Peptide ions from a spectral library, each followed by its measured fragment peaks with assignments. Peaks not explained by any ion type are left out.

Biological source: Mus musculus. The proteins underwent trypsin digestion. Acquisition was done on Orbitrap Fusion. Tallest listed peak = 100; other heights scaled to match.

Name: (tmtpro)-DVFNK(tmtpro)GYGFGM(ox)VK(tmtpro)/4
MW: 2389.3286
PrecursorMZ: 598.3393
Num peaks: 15
120.081 49 imm F
136.076 38 imm Y
262.120 10 GFG internal
305.216 31 tag ion
420.243 27 b1
451.322 100 y1
519.311 25 b2
550.390 46 y2
606.868 29 b5++
626.867 9 b6-NH3++
635.379 38 b6++
666.381 18 b3
690.449 22 y4-CH4SO
716.910 20 b7++
745.422 37 b8++
Confidence: confident

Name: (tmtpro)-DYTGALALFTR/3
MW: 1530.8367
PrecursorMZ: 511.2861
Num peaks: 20
120.081 22 imm F
136.076 32 imm Y
157.134 25 AL-CO internal
175.120 34 y1
185.129 25 AL internal
259.141 30 y2-NH3
276.168 13 y2
406.211 15 y3-NH3
420.243 83 b1
423.237 40 y3
536.322 70 y4
555.313 20 a2
583.308 28 b2
607.359 100 y5
684.356 20 b3
720.443 28 y6
741.377 97 b4
784.419 26 a5
812.415 59 b5
848.504 16 y8
Confidence: confident

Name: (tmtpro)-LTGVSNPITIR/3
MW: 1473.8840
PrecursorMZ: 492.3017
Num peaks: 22
174.088 7 SN-CO internal
175.119 51 y1
187.144 14 IT-CO internal
202.083 13 SN internal
215.140 9 IT internal
288.204 9 y2
300.199 9 y5++
305.215 13 tag ion
372.226 9 y3-NH3
389.252 37 y3
390.304 10 a1
418.300 34 b1
501.337 12 b2-H2O
502.336 30 y4
519.347 26 b2
558.360 16 b3-H2O
576.370 100 b3
599.390 95 y5
647.443 21 a4
675.440 15 b4
744.459 24 b5-H2O
800.467 9 y7
Confidence: confident

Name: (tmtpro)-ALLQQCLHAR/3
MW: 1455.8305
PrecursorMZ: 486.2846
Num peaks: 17
110.072 14 imm H
175.119 15 y1
246.156 15 y2
305.216 11 tag ion
348.257 16 a1
376.253 83 b1
383.217 20 y3
461.342 13 a2
489.337 100 b2
496.300 9 y4
599.310 26 y5
602.422 31 b3
710.340 13 y6-NH3
727.369 23 y6
730.481 12 b4
838.401 16 y7-NH3
855.425 8 y7
Confidence: confident